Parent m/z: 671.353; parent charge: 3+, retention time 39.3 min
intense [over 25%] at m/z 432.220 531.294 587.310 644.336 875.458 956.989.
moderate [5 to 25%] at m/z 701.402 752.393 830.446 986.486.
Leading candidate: (+57.02)-IFNVLGEPVDNLGPVDTR
P(correct): 0.40
Runners-up: -
Interpreted peaks: 432.220 b3 | 531.294 b4 | 587.310 y5 | 644.336 y6 | 701.402 b6 | 830.446 b7 | 986.486 y9

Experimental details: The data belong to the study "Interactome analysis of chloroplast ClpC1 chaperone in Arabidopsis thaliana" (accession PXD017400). This one is from Arabidopsis thaliana. Recorded for this sample: material: rosette leaf, StrepTactin affinity eluate. The proteins underwent trypsin digestion. Analysis was carried out on Q Exactive.